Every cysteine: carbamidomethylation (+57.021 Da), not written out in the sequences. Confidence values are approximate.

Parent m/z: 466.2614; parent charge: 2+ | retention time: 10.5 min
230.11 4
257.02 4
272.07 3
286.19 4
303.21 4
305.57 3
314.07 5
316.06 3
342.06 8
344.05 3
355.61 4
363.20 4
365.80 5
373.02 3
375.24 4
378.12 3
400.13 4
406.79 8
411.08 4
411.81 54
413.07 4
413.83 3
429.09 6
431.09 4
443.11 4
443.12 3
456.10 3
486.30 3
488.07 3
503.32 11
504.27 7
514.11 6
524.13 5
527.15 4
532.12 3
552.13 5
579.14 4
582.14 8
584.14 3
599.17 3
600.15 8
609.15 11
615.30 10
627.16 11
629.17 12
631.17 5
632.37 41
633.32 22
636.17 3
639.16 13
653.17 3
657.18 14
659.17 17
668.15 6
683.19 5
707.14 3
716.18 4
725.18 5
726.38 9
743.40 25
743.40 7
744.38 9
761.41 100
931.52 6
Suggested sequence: GIEESLRK (99%)
Explained intensity: 32% | Measured neutral mass: 930.508 Da
Peak identities: y6+ at 761.41, y5+ at 632.37, y4+ at 503.32, y6-NH3+ at 744.38, y6-H2O+ at 743.40, p+ at 931.52, y2+ at 303.21, y2-NH3+ at 286.19, y4-NH3+ at 486.30

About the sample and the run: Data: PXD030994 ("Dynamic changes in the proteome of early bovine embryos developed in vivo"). The sample under study is from Bos taurus. The sample: strain: Holstein (donor dams); material: pooled embryos; setting: developed in vivo; time: 8-12 cell stage. Proteolytic enzyme: trypsin. Tandem mass spectra were obtained on timsTOF Pro.